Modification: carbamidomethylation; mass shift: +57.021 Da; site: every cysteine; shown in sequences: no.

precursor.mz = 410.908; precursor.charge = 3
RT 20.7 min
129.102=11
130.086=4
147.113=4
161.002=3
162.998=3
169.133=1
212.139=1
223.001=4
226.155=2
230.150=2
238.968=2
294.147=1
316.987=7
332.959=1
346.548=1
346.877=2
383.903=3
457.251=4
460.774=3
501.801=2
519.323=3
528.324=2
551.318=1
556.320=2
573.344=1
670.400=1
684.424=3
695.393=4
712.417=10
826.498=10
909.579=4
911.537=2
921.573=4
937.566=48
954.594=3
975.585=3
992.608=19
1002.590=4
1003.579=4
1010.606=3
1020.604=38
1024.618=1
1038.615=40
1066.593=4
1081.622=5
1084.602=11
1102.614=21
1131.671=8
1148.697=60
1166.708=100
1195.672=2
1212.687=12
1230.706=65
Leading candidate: RVSNVRPKM(ox)K
Match confidence: very high, 99%
PTMs: oxidation on M9
Monoisotopic mass: 1229.7027 Da
Bond coverage: 5 of 9
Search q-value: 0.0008
Protein match: USP6 N-terminal-like protein (USP6NL, Q92738)
Organism: Homo sapiens
Order taken from the database: R1-N4, P7-K8
Assigned peaks:
129.102  y1-H2O
130.086  y1-NH3
147.113  y1
230.150  y2-CH4SO
294.147  y2
457.251  b4
460.774  b8-NH3^2
528.324  a5
556.320  b5
684.424  a6
695.393  b6-NH3
712.417  b6
911.537  y8-CH4SO
937.566  b8
1010.606  y9-CH4SO
1020.604  b9-CH4SO
1066.593  b9-H2O
1084.602  b9
1230.706  precursor

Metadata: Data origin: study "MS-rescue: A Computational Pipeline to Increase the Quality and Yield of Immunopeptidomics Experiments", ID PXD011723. The sample was taken from Homo sapiens. Immunopeptidomics of the Jurkat T-cell leukemia line, in which HLA class I peptides were isolated after cell lysis with different detergents at concentrations above or below their critical micelle concentration. The data serve to test a computational pipeline that refines peptide-spectrum assignment using the HLA allele binding specificities of the cell line. Experimental condition: strain: Jurkat; material: cells; health: T-cell acute lymphoblastic leukemia; treatment: lysis with sodium deoxycholate; dose: 0.25% (w/v); extract: HLA class I immunoprecipitation (W6/32); fraction: pooled odd fractions. Enzyme: none (no digestion step). Instrument used: Orbitrap Fusion Lumos.